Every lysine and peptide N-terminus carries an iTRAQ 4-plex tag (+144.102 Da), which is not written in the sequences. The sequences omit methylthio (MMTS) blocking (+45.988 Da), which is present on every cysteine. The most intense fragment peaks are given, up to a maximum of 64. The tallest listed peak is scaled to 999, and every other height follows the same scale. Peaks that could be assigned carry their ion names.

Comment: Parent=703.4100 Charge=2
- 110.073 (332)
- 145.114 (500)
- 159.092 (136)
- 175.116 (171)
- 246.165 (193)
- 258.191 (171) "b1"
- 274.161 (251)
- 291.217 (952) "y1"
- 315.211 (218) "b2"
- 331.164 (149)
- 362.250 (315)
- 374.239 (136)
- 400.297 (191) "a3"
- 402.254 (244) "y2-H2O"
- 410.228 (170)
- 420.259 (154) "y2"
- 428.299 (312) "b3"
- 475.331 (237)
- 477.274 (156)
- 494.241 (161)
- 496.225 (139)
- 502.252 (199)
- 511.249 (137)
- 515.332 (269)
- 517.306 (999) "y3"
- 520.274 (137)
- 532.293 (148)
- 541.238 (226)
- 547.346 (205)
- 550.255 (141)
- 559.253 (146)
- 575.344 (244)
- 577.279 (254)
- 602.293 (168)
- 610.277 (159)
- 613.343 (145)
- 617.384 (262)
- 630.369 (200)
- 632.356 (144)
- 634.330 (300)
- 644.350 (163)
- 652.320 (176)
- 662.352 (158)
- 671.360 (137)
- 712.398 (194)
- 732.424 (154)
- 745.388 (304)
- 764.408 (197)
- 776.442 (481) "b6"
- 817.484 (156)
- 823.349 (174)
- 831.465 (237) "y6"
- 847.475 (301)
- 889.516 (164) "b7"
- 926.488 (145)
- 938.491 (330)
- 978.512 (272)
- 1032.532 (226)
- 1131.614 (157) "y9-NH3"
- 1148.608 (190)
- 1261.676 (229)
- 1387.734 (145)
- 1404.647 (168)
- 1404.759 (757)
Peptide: IGLFSNLPEK [very strong, 99%]
Modified residues: only the fixed ones
Chemical formula: C60[13C]6H108N14[15N]2O17
Calculated mass: 1404.8220 Da
Share of listed intensity explained: 28%
Cleavages seen: 8 of 9
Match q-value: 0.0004
From protein: CTP synthase (pyrG, B5EPM5)
Position in protein: 223-232
Protein's organism: Acidithiobacillus ferrooxidans
Measured neutral mass: 1404.805 Da
Residues the ladder does not order: S5-N6

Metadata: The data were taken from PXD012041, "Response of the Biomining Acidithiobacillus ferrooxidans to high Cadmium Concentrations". Sample organism: Acidithiobacillus ferrooxidans ATCC 53993. Experimental condition: strain: ATCC 53993; material: cells; itraq mix: control (114), adapted to 100 mM CdSO4 (115), 60 min shock in 75 mM CdSO4 (116). Proteins were cut into peptides with trypsin. For these measurements the instrument was TripleTOF 5600.